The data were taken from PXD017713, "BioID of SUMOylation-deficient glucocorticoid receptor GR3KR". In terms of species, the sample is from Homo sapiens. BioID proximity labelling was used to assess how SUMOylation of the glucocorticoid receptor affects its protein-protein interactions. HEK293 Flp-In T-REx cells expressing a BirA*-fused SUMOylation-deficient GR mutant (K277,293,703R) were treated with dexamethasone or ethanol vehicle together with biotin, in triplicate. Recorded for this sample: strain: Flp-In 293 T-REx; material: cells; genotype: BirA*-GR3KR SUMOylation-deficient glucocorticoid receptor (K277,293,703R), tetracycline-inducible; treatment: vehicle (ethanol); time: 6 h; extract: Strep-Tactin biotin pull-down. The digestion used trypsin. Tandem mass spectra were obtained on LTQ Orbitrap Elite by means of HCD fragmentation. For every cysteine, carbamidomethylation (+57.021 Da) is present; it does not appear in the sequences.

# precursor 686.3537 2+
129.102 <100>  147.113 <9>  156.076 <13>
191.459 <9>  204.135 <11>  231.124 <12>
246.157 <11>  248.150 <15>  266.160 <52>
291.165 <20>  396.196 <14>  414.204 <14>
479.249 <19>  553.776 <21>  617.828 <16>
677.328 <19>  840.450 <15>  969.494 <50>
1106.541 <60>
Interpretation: HKHETFITSSGK
Probability correct: 0.99
Modifications: none | Calculated monoisotopic mass: 1370.6943 Da | Intensity explained: 81% | Protein: Protein virilizer homolog (VIRMA, Q69YN4) | Residues: 1594-1605
Explained peaks:
* 129.102 = y1-H2O
* 147.113 = y1
* 204.135 = y2
* 248.150 = b2-H2O
* 266.160 = b2
* 291.165 = y3
* 479.249 = y5
* 553.776 = y10^2
* 617.828 = y11^2
* 840.450 = y8
* 969.494 = y9
* 1106.541 = y10